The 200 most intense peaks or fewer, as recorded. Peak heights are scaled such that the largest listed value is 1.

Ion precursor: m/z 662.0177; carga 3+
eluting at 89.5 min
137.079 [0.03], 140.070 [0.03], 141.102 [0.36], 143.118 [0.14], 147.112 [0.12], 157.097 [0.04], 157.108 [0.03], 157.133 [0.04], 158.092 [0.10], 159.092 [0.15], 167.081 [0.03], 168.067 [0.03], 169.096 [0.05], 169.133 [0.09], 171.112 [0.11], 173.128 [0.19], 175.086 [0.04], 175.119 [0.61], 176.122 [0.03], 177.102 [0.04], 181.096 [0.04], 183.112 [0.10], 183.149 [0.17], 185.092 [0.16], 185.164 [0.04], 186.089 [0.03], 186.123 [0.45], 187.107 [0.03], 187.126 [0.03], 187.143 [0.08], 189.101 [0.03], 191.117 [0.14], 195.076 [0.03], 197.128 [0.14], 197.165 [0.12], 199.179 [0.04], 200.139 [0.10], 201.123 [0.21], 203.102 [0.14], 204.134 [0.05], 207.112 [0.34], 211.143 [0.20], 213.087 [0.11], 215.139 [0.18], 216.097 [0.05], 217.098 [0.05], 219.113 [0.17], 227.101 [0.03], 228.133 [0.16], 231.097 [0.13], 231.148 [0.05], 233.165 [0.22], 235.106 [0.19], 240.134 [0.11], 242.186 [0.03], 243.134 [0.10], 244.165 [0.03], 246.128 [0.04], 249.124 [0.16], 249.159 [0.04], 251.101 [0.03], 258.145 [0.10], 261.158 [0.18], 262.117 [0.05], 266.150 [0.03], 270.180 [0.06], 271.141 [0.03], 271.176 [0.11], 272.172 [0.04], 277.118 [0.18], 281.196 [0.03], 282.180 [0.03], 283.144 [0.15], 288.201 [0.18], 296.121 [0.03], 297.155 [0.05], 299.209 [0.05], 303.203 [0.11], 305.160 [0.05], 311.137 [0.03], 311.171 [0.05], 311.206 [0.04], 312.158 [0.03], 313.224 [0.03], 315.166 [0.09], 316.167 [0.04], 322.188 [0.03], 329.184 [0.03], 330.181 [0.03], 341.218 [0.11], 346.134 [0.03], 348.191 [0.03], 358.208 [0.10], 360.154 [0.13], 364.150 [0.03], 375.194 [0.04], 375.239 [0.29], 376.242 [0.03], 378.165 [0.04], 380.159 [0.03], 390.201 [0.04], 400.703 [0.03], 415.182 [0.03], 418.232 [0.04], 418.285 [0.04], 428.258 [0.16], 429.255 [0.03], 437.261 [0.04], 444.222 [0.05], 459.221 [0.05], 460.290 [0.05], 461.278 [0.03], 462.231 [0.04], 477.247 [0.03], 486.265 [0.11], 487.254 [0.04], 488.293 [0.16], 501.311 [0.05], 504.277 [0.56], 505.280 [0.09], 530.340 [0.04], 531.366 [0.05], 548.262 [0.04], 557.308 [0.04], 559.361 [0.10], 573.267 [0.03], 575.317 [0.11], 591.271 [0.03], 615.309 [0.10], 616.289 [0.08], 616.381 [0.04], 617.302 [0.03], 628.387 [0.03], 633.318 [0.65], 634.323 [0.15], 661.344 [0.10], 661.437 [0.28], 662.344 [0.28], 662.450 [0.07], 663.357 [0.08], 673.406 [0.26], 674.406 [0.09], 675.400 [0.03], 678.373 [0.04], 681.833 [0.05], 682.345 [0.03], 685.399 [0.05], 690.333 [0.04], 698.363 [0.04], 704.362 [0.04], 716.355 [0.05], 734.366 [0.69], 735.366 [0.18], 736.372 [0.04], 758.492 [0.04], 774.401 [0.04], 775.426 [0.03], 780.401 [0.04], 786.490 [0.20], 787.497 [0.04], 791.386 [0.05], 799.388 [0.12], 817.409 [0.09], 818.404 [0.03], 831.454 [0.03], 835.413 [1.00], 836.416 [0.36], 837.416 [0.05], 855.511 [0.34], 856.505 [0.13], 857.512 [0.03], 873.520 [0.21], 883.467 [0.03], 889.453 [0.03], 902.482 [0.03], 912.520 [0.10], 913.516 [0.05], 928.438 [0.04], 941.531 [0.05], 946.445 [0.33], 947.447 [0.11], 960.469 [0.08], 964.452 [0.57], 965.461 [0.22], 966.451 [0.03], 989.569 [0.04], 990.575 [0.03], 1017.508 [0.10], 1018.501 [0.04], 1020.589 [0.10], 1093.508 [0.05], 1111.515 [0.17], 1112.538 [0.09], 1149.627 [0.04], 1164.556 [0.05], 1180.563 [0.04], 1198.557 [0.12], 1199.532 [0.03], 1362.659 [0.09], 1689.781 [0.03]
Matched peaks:
y1 +R	175.119
y2 +L	288.201
y3 +S	375.239
y4 +E	504.277
y5 +E	633.318
y6 +T	734.366
y7 +T	835.413
y8 +E	964.452
y9 +F	1111.515
y10 +S	1198.557
b1 +[Carbamidomethyl]-K	186.123
b2 +L	299.209
b4 +FI	559.361
b5 +G	616.381
b6 +G	673.406
b7 +L	786.490
b8 +S	873.520
b8++	437.261
b9 +F	1020.589
b10 +E	1149.627
b10++	575.317
y1-H2O	157.108
y1-NH3	158.092
y2-NH3	271.176
y3-NH3	358.208
y4-H2O	486.265
y4-NH3	487.254
y5-H2O	615.309
y5-NH3	616.289
y6-H2O	716.355
y7-H2O	817.409
y8-H2O	946.445
y9-H2O	1093.508
y10-H2O	1180.563
y10-NH3++	591.271
b2-H2O	281.196
b2-NH3	282.180
b2-H2O++	141.102
b3-H2O	428.258
b3-NH3	429.255
b8-H2O	855.511
a3	418.285
a4	531.366
a7	758.492
int(IG-CO)	143.118
int(IG)	171.112
int(LS-CO)	173.128
int(LS-H2O)	183.112
int(TT-H2O)	185.092
int(LS)	201.123
int(TT)	203.102
int(SF-CO)	207.112
int(ET-H2O)	213.087
int(SF-H2O)	217.098
int(IGG)	228.133
int(ET)	231.097
int(LF-CO)	233.165
int(SF)	235.106
int(GLS-H2O)	240.134
int(FE-CO)	249.124
int(GLS)	258.145
int(LF)	261.158
int(FE)	277.118
int(GGLS)	315.166
int(LSF-H2O)	330.181
int(IGGL)	341.218
int(LSF)	348.191
int(FET-H2O)	360.154
int(SFE)	364.150
int(FET)	378.165
y1 isotope	176.122
b1 isotope	187.126
int(GGLS) isotope	316.167
y3 isotope	376.242
y4 isotope	505.280
y5 isotope	634.323
b6 isotope	674.406
y6 isotope	735.366
y6 2nd isotope	736.372
b7 isotope	787.497
y7 isotope	836.416
y7 2nd isotope	837.416
y8-H2O isotope	947.447
y8 isotope	965.461
Best candidate: [Carbamidomethyl]-KLFIGGLSFETTEESLR (medium); alternatively K[Carbamidomethyl]LFIGGLSFETTEESLR (very low)

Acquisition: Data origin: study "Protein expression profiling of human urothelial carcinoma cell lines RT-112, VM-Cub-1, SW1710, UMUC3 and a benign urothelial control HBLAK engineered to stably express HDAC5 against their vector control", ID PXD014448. The sample analysed here came from Homo sapiens. Sample details: strain: RT-112; material: cultured cells; genotype: HDAC5 overexpression (lentiviral); health: urothelial carcinoma; medium: DMEM GlutaMAX with 10% fetal calf serum. Peptides were produced with trypsin as the protease. MS/MS on Q Exactive, fragmentation by HCD.